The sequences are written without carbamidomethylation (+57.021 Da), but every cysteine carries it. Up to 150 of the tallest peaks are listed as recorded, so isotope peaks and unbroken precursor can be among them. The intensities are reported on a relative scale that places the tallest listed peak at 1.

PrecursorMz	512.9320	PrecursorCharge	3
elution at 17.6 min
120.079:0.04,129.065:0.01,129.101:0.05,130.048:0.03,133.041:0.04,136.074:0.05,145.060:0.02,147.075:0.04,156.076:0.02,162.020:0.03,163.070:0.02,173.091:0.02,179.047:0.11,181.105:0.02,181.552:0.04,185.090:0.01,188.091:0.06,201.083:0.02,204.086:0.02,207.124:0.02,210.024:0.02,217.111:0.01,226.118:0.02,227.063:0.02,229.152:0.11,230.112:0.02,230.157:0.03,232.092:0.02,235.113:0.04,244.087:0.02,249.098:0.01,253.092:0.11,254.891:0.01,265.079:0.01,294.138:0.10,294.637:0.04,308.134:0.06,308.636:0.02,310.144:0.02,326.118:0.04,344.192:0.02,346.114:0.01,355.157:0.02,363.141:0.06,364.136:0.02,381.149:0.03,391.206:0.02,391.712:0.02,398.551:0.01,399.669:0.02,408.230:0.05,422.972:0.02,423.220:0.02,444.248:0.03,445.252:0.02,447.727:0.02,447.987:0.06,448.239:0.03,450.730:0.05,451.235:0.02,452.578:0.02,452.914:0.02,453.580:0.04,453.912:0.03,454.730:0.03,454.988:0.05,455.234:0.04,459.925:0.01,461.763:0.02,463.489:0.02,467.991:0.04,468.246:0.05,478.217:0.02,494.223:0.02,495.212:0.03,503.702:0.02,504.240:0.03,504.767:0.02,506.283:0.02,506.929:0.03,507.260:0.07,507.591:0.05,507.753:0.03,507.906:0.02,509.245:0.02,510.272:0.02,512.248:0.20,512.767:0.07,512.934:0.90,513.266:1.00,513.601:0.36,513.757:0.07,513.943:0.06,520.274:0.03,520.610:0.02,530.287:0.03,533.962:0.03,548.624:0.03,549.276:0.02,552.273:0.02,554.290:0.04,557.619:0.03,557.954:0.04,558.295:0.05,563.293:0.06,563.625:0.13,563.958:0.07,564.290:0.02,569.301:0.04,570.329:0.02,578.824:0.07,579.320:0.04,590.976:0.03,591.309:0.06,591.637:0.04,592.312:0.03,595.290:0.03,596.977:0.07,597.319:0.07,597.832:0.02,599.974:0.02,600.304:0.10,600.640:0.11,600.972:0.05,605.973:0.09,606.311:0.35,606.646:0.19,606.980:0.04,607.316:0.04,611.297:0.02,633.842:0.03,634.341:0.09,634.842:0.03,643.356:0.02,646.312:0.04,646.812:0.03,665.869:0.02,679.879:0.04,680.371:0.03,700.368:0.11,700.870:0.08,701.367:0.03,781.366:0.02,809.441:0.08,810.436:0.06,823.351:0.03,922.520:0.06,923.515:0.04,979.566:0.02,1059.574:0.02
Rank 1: HDQPHLKRKAFC
Probability correct: 99%
Calculated monoisotopic mass: 1535.7780 Da
Precursor error: -2.5 ppm
Protein match: Cystatin-C (CST3, P01034)
Protein positions: 112-123
Organism: Homo sapiens
Fragment assignments: y1 at 179.047 | y2 at 326.118 | y6 at 809.441 | y7 at 922.520 | y7^2 at 461.763 | y8 at 1059.574 | y8^2 at 530.287 | y9^2 at 578.824 | y11^2 at 700.368 | b2 at 253.092 | b3 at 381.149 | b5^2 at 308.134 | b11^2 at 679.879 | y10-NH3^2 at 634.341 | b3-H2O at 363.141 | b10-NH3^2 at 597.832 | parent-H2O^3 at 506.929 | parent-NH3^3 at 507.260 | parent^3 at 512.934 | immonium F at 120.079 | immonium C(cam) at 133.041 | b5^2 iso1 at 308.636 | parent-NH3^3 iso1 at 507.591 | parent^3 iso1 at 513.266 | parent^3 iso2 at 513.601 | y9^2 iso1 at 579.320 | y10-NH3^2 iso1 at 634.842 | y11^2 iso1 at 700.870 | y11^2 iso2 at 701.367

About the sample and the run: The analysed material came from Homo sapiens. Experimental condition: material: tear fluid; extract: endogenous peptides (10 kDa filtrate). Sample preparation did not include digestion with a protease. Precursors were fragmented using HCD; instrument: Orbitrap Eclipse.